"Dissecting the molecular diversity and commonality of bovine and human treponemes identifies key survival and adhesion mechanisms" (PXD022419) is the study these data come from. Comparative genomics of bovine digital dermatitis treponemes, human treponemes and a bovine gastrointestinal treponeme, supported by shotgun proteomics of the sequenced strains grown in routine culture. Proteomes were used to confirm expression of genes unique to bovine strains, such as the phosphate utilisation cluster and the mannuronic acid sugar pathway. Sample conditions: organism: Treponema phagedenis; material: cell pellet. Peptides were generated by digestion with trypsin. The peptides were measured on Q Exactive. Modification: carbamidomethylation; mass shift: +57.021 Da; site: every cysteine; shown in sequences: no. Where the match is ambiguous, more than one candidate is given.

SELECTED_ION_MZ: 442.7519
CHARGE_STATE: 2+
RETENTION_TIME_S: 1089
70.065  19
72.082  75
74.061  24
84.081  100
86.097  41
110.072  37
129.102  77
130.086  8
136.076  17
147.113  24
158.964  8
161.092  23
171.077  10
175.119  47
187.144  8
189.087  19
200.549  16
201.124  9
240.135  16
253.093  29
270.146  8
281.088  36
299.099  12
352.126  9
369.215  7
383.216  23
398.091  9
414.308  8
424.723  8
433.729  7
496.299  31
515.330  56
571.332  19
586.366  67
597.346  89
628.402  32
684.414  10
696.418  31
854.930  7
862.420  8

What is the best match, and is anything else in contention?
  TSVTIAHR | high

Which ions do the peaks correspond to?
ion	m/z
immonium V	72.08
a1	74.06
immonium L/I	86.10
immonium H	110.07
a2	161.09
b2-18	171.08
y1	175.12
b2	189.09
int. VT	201.12
b3-18	270.15
y3	383.22
y4	496.30
y5	597.35
y6	696.42